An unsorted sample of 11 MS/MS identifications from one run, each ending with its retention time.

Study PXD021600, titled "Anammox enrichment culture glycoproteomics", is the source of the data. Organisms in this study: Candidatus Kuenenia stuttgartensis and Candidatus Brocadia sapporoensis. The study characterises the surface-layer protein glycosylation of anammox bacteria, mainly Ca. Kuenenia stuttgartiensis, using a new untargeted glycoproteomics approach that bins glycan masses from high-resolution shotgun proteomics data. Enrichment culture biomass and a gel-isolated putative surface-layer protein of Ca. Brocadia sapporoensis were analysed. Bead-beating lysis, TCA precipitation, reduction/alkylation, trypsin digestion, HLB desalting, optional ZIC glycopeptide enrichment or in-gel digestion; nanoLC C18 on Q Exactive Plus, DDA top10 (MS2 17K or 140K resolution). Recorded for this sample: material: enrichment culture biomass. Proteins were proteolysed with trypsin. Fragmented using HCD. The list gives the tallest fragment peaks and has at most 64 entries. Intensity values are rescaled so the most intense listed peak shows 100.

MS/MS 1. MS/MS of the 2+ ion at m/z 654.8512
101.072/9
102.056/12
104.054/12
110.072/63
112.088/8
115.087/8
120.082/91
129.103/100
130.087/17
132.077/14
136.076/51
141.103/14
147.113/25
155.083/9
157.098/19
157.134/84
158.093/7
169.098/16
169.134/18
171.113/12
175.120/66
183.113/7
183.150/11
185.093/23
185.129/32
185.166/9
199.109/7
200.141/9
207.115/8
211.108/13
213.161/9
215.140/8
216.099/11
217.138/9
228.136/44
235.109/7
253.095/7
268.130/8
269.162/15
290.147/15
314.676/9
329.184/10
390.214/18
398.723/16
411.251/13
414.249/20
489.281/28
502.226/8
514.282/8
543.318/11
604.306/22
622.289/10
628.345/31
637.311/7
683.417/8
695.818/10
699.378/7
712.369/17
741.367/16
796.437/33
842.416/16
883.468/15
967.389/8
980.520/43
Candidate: INTPSPAPLQDR, 0.99
Peak annotations: imm. Q at 101.07 | imm. R-NH3 at 112.09 | y1-NH3 at 158.09 | y1 at 175.12 | a2 at 200.14 | b2-NH3 at 211.11 | b2 at 228.14 | y2 at 290.15 | b3 at 329.18 | y7 2+ at 398.72 | y5 at 628.35 | y6 at 699.38 | y7 at 796.44 | y8 at 883.47 | y9 at 980.52
Elution time: 40.6 minutes

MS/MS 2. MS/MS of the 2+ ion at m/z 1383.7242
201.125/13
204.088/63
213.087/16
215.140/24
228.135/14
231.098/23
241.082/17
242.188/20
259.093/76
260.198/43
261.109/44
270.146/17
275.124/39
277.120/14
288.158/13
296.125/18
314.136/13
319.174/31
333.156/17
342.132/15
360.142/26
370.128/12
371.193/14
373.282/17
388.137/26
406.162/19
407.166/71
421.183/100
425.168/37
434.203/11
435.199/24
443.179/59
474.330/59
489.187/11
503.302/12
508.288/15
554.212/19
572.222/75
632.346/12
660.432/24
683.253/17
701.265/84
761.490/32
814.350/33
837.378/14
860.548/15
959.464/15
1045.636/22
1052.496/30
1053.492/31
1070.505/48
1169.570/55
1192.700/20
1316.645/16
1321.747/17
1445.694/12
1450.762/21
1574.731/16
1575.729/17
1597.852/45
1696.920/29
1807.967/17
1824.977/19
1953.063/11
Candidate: (-17.03)-QTTEEELKQVFEEFGQVTSVTIIK, 0.90
Peak annotations: int VT at 201.13 | b2 at 213.09 | int TI at 215.14 | int QV at 228.14 | int TE at 231.10 | int EE-H2O at 241.08 | y2-H2O at 242.19 | int EE at 259.09 | y2 at 260.20 | int VTS-H2O at 270.15 | int FE at 277.12 | int VTS at 288.16 | b3-H2O at 296.13 | b3 at 314.14 | int FGQ at 333.16 | int TEE-H2O at 342.13 | int TEE at 360.14 | int EEE-H2O at 370.13 | y3 at 373.28 | int EEE at 388.14 | int FEE at 406.16 | b4-H2O at 425.17 | b4 at 443.18 | y4 at 474.33 | int TEEE at 489.19 | int KQVF at 503.30 | b5-H2O at 554.21 | b5 at 572.22 | y6 at 660.43 | b6-H2O at 683.25 | b6 at 701.27 | b7 at 814.35 | y8 at 860.55 | y10 at 1045.64 | b9-H2O at 1052.50 | b9-H2O isotope at 1053.49 | b9 at 1070.51 | b10 at 1169.57 | y11 at 1192.70 | b11 at 1316.65 | y12 at 1321.75 | b12 at 1445.69 | b13 at 1574.73 | b13 isotope at 1575.73 | y14 at 1597.85 | y15 at 1696.92 | y16-NH3 at 1807.97 | y16 at 1824.98 | y17 at 1953.06
Elution time: 107.8 minutes

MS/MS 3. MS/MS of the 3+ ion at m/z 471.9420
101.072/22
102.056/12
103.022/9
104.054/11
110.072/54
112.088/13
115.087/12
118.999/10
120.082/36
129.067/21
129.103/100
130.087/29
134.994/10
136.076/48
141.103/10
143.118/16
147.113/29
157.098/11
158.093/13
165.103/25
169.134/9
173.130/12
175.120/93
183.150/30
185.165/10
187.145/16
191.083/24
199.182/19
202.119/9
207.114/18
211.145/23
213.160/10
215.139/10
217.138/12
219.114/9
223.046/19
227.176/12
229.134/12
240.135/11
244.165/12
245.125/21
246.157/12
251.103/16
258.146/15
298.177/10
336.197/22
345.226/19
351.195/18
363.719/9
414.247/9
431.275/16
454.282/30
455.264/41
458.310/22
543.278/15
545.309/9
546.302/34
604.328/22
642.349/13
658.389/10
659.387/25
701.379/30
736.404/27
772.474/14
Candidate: KEDGIVLIDQKR, 0.99
Peak annotations: imm. Q at 101.07 | imm. E at 102.06 | imm. R-NH3 at 112.09 | y1-NH3 at 158.09 | y1 at 175.12 | b2-H2O at 240.14 | b2 at 258.15 | y3-NH3 at 414.25 | y3 at 431.28 | b5 at 543.28 | y4 at 546.30 | b6 at 642.35 | y5 at 659.39 | y6 at 772.47
Elution time: 29.3 minutes

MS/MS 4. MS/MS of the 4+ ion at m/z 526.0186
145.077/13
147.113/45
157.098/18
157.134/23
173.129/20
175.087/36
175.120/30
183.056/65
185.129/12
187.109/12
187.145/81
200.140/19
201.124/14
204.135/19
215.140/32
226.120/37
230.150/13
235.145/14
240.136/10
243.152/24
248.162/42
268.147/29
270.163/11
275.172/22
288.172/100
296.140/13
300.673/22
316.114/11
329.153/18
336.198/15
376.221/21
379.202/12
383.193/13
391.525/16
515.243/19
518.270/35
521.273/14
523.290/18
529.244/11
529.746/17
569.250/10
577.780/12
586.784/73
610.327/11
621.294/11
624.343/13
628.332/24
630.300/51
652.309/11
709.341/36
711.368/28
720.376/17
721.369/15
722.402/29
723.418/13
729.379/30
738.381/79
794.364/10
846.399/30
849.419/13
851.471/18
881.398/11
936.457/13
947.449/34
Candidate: AKEEGITISPQTHGMAAMTK, 0.99
Peak annotations: y1 at 147.11 | b2 at 200.14 | y2-H2O at 230.15 | y2 at 248.16 | int EEG at 316.11 | y3 at 379.20 | y11 3+ at 391.53 | b5 at 515.24 | y5 at 521.27 | y10-NH3 2+ at 529.75 | y11-H2O 2+ at 577.78 | y11 2+ at 586.78 | b6-H2O at 610.33 | y12-H2O 2+ at 621.29 | b6 at 628.33 | y12 2+ at 630.30 | y7 at 709.34 | b7-H2O at 711.37 | b7 at 729.38 | y8 at 846.40 | y9 at 947.45
Elution time: 43.2 minutes

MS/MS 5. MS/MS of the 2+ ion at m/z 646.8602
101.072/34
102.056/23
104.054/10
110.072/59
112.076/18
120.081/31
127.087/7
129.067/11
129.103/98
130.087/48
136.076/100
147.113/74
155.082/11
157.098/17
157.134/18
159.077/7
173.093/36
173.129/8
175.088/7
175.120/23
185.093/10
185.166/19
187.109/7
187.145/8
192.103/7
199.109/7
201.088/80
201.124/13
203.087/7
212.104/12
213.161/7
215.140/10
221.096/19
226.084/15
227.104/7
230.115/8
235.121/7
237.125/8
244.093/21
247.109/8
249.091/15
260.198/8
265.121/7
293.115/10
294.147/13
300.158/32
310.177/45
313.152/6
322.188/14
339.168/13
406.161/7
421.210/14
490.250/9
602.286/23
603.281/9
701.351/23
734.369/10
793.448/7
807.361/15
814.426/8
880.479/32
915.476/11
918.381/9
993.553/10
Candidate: AEVISKEEFIK, 0.99
Peak annotations: imm. E at 102.06 | imm. F at 120.08 | y1-H2O at 129.10 | y1-NH3 at 130.09 | y1 at 147.11 | a2 at 173.09 | b2 at 201.09 | y2 at 260.20 | b3 at 300.16 | int EEF at 406.16 | y6 at 793.45 | y7 at 880.48
Elution time: 41.8 minutes

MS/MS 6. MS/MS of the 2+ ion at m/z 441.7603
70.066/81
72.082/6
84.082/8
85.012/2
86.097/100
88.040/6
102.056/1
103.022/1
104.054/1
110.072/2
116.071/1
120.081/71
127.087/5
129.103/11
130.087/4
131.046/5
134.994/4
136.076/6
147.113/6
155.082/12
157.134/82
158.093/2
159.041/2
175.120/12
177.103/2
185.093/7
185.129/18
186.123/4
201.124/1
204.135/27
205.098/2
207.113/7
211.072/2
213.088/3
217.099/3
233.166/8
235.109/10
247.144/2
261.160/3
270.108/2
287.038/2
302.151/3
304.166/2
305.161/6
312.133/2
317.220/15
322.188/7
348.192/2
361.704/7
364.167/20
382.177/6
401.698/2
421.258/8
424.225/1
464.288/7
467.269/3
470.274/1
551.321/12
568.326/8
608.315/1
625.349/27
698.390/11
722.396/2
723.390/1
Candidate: ALFSFIGK, 0.99
Peak annotations: imm. K-NH3 at 84.08 | imm. L/I at 86.10 | imm. F at 120.08 | y1-H2O at 129.10 | y1-NH3 at 130.09 | y1 at 147.11 | a2 at 157.13 | b2 at 185.13 | y2-H2O at 186.12 | y2 at 204.14 | int FS-CO at 207.11 | int FS-H2O at 217.10 | int LF-CO at 233.17 | int FS at 235.11 | int LF at 261.16 | y3 at 317.22 | int LFS at 348.19 | int FSF-H2O at 364.17 | int FSF at 382.18 | y4 at 464.29 | y5 at 551.32 | y6 at 698.39
Elution time: 75.0 minutes

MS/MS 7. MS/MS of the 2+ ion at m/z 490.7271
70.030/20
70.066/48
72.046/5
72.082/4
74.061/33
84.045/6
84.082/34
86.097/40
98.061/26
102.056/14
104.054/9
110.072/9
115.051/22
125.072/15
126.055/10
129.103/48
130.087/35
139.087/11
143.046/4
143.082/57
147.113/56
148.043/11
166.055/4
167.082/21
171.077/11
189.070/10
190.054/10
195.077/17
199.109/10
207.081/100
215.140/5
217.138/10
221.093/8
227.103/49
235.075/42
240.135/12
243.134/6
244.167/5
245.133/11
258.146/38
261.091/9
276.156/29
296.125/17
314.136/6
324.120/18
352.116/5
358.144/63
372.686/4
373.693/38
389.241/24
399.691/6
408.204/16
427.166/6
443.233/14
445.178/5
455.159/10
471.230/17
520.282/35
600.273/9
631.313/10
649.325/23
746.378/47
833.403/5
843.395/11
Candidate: M(+15.99)SPEMIEK, 0.99
Peak annotations: imm. P at 70.07 | imm. E-H2O at 84.05 | imm. K-NH3 at 84.08 | imm. L/I at 86.10 | imm. E at 102.06 | imm. M at 104.05 | y1-H2O at 129.10 | y1-NH3 at 130.09 | y1 at 147.11 | b2-CH4SO at 171.08 | int PE-CO at 199.11 | a2 at 207.08 | int IE-CO at 215.14 | int MI-CO at 217.14 | int PE at 227.10 | b2 at 235.08 | int IE at 243.13 | int MI at 245.13 | y2-H2O at 258.15 | int EM at 261.09 | y2 at 276.16 | int SPE-H2O at 296.13 | int SPE at 314.14 | int PEM at 358.14 | y6 2+ at 373.69 | y3 at 389.24 | y7-H2O 2+ at 408.20 | int SPEM at 445.18 | int PEMI at 471.23 | y4 at 520.28 | int PEMIE at 600.27 | y5-H2O at 631.31 | y5 at 649.33 | y6 at 746.38 | y7 at 833.40
Elution time: 19.6 minutes

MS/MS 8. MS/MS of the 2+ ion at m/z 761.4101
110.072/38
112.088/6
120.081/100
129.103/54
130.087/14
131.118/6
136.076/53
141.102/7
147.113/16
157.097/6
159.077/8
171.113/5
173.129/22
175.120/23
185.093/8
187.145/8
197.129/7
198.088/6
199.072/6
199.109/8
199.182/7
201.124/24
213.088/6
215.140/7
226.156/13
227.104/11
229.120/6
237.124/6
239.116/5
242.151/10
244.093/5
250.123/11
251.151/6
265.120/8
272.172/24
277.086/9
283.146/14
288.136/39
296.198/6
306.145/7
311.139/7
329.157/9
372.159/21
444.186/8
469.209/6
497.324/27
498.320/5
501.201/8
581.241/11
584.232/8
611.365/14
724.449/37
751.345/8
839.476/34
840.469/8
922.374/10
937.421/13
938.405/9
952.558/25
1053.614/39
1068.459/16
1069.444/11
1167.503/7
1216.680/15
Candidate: GTFYTIDLNPKPR, 0.99
Peak annotations: imm. R-NH3 at 112.09 | imm. F at 120.08 | imm. Y at 136.08 | b2 at 159.08 | y1 at 175.12 | int TI-CO at 187.15 | int TI-H2O at 197.13 | int ID-CO at 201.12 | int TI at 215.14 | int PK at 226.16 | int ID at 229.12 | int YT-CO at 237.12 | int YT at 265.12 | y2 at 272.17 | int FY-CO at 283.15 | b3-H2O at 288.14 | b3 at 306.15 | int FY at 311.14 | b4 at 469.21 | y4 at 497.32 | y5 at 611.37 | y6 at 724.45 | y7 at 839.48 | y8 at 952.56 | y9 at 1053.61 | y10 at 1216.68
Elution time: 61.7 minutes

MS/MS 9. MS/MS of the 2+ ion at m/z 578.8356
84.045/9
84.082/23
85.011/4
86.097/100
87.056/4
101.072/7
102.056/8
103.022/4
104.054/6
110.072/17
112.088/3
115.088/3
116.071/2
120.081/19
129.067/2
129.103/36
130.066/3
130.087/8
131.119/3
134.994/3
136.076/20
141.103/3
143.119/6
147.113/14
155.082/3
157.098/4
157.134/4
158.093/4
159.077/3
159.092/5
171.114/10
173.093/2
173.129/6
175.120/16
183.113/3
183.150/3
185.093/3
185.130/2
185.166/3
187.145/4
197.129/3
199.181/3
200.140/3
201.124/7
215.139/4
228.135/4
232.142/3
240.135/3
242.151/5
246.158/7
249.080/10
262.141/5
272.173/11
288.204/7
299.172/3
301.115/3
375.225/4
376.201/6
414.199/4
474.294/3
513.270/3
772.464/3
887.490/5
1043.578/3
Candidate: LGVDANIVLDK, 0.99
Peak annotations: imm. K-NH3 at 84.08 | imm. L/I at 86.10 | imm. N at 87.06 | y1-H2O at 129.10 | y1-NH3 at 130.09 | a2 at 143.12 | y1 at 147.11 | b2 at 171.11 | y2 at 262.14 | int ANI at 299.17 | int DAN at 301.12 | y3 at 375.23 | int DANI at 414.20 | y4 at 474.29 | y7 at 772.46 | y8 at 887.49 | y10 at 1043.58
Elution time: 63.0 minutes

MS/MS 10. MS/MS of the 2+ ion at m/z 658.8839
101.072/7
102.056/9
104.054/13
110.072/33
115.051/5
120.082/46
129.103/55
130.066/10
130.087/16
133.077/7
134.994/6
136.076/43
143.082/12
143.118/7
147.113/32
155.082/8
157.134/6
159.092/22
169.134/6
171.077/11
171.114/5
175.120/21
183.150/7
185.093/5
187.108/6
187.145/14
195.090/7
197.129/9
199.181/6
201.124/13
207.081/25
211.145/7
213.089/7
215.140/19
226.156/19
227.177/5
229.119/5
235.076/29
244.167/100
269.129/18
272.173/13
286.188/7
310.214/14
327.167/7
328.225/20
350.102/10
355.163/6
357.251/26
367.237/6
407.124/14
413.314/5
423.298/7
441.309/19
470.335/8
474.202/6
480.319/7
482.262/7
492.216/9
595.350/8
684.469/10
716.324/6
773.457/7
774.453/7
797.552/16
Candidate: M(+15.99)SDGILTIILPK, 0.99
Peak annotations: imm. M at 104.05 | y1-H2O at 129.10 | y1-NH3 at 130.09 | y1 at 147.11 | b2-CH4SO at 171.08 | a2 at 207.08 | y2-H2O at 226.16 | b2 at 235.08 | y2 at 244.17 | int ILT-H2O at 310.21 | int ILT at 328.23 | b3 at 350.10 | y3 at 357.25 | b4 at 407.12 | int ILTI at 441.31 | y4 at 470.34 | y6 at 684.47 | b7-H2O at 716.32 | y7 at 797.55
Elution time: 92.3 minutes

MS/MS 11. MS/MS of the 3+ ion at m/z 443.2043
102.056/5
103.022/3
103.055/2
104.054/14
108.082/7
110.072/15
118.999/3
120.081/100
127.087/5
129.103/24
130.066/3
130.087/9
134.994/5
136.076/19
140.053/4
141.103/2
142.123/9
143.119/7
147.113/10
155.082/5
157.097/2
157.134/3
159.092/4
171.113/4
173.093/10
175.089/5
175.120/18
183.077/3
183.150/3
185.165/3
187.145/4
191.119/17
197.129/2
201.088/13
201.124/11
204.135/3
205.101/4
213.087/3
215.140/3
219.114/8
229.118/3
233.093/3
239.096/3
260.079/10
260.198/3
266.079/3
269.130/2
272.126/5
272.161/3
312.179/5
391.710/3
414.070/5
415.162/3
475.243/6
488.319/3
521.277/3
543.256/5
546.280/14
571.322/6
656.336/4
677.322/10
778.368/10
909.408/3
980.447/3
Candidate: FAEAMTMAYHR, 0.99
Peak annotations: imm. E at 102.06 | imm. M at 104.05 | imm. H at 110.07 | imm. F at 120.08 | imm. Y at 136.08 | int AE-CO at 173.09 | y1 at 175.12 | int AE-H2O at 183.08 | a2 at 191.12 | int AE at 201.09 | b2 at 219.11 | int AEA at 272.13 | y2 at 312.18 | y3 at 475.24 | y4 at 546.28 | y5 at 677.32 | y6 at 778.37 | y7 at 909.41 | y8 at 980.45
Elution time: 46.0 minutes